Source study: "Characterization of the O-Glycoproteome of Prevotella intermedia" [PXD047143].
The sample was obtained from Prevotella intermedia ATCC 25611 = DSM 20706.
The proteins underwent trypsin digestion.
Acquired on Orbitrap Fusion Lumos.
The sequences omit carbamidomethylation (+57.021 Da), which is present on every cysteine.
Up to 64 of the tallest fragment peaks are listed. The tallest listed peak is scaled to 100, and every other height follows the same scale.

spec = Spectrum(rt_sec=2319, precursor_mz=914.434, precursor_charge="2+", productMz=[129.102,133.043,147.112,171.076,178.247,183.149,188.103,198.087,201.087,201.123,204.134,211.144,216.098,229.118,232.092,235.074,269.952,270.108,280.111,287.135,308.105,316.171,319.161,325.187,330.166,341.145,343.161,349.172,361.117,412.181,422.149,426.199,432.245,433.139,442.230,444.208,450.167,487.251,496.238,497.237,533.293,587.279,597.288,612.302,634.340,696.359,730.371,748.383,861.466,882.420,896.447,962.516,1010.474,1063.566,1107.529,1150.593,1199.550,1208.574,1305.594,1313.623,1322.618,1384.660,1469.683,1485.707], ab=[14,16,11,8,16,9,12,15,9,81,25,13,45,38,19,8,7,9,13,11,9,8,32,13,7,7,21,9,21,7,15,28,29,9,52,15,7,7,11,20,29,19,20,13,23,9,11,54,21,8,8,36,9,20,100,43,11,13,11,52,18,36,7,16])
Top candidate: DINTAM[Dioxidation]STTLNTTLDGK
Probability: 0.45
Other possibilities: DINTAM[Dioxidation]STTINTTLDGK - 0.45
Precursor neutral mass: 1826.853 Da
Fragment annotation (best match):
m/z 147.112: y(1)
m/z 204.134: y(2)
m/z 319.161: y(3)
m/z 432.245: y(4)
m/z 533.293: y(5)
m/z 634.340: y(6)
m/z 748.383: y(7)
m/z 861.466: y(8)
m/z 962.516: y(9)
m/z 1063.566: y(10)
m/z 1150.593: y(11)
m/z 1313.623: y(12)
m/z 1384.660: y(13)
m/z 1485.707: y(14)
m/z 229.118: b(2)
m/z 343.161: b(3)
m/z 444.208: b(4)
m/z 129.102: y(1)-H2O
m/z 730.371: y(7)-H2O
m/z 426.199: b(4)-H2O
m/z 497.237: b(5)-H2O
m/z 201.123: a(2)
m/z 188.103: int NT-CO
m/z 198.087: int NT-H2O
m/z 216.098: int NT
m/z 235.074: int AM[Dioxidation]
m/z 287.135: int NTA
m/z 330.166: int TLD
m/z 450.167: int NTAM[Dioxidation]